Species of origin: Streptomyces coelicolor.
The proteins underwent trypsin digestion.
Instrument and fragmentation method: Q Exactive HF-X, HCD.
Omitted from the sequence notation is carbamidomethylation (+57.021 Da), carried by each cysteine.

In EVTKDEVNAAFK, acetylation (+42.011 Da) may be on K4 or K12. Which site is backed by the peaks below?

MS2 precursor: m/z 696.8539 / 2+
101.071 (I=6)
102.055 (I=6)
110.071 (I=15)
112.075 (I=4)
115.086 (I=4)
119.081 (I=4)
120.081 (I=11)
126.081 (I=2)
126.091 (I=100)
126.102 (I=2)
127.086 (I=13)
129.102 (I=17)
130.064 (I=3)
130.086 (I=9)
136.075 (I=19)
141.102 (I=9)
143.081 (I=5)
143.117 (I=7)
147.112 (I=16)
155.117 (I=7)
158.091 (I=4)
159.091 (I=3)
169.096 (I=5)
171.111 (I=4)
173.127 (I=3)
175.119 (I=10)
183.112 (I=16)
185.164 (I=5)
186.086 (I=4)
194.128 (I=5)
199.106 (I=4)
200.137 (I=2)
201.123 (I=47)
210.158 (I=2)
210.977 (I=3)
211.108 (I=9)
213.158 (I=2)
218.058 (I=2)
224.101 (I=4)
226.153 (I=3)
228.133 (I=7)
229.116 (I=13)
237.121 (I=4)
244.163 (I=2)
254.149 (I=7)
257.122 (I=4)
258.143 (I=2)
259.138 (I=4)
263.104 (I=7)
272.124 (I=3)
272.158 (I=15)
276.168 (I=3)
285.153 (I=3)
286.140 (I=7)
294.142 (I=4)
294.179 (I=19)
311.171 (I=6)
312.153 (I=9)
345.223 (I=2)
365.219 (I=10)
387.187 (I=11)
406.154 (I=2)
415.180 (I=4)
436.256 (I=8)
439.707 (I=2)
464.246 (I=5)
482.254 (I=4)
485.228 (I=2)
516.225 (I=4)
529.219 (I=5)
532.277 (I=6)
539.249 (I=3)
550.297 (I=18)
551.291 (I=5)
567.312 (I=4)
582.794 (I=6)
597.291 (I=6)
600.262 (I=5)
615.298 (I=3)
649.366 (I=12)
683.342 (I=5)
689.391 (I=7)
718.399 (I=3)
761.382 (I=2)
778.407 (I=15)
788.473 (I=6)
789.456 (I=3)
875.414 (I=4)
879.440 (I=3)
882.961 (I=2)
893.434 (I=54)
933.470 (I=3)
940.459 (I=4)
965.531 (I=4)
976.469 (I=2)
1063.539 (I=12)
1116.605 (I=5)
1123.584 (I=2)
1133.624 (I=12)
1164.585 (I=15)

The ion evidence from y2 at 294.179, y5 at 550.297 and y8 at 893.434 matches a modified K4 and not a modification on K12. The peptide is EVTK(+42.01)DEVNAAFK; the site is K4.

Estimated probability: 0.99
Annotated peaks: 126.09 [imm K(ac)-NH3], 893.43 [y8], 201.12 [a2], 294.18 [y2], 550.30 [y5], 129.10 [y1-H2O], 147.11 [y1], 778.41 [y7], 1164.59 [y10], 229.12 [b2], 1063.54 [y9], 649.37 [y6], 387.19 [TK(+42.01)D internal], 120.08 [imm F], 365.22 [y3], 312.15 [b3-H2O], 130.09 [y1-NH3], 211.11 [b2-H2O], 436.26 [y4], 143.12 [imm K(ac)], 532.28 [y9²⁺], 582.79 [y10²⁺], 102.06 [a1], 597.29 [b5-H2O], 516.23 [TK(+42.01)DE internal], 875.41 [y8-H2O], 257.12 [NAA internal], 482.25 [b4-H2O], 415.18 [K(+42.01)DE internal], 285.15 [VNA internal], 276.17 [y2-H2O], 615.30 [b5], 761.38 [y7-NH3]